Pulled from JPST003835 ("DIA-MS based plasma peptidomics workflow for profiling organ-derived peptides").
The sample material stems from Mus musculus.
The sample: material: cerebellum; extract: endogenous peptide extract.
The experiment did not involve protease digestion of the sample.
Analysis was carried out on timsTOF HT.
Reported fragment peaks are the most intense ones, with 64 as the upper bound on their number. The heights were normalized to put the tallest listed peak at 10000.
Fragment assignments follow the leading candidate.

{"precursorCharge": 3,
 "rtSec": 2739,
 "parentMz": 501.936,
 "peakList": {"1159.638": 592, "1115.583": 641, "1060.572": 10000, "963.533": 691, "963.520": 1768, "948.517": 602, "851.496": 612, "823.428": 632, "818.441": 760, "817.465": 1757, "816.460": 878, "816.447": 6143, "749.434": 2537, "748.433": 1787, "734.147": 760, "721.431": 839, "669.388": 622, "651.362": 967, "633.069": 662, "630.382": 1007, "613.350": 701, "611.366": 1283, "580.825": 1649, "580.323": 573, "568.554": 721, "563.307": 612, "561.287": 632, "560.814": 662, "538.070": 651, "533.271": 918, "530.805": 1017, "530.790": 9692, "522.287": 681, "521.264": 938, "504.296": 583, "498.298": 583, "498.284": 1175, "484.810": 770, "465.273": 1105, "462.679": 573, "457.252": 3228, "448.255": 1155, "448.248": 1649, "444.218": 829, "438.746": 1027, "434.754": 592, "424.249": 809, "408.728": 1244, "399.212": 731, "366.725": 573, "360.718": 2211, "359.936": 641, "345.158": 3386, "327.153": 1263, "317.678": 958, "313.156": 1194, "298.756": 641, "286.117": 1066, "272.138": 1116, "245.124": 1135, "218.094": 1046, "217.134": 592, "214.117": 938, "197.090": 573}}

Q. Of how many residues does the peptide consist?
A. 12 amino acid residues.

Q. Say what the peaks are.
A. y2 +FF at 313.16 | y6 at 816.45 | y6 2+ at 408.73 | y7 +F at 963.52 | y8 +P at 1060.57 | y8 2+ at 530.79 | y9 +V at 1159.64 | y9 2+ at 580.32 | b2 +VN at 214.12 | b3 +M at 345.16 | b2-NH3 at 197.09 | PFPR internal at 498.28 | PFPRL internal at 611.37

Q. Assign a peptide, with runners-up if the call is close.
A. VNMVPFPRLHFF (prob. 0.99)

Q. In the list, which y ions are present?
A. y2, y6, y7, y8 and y9.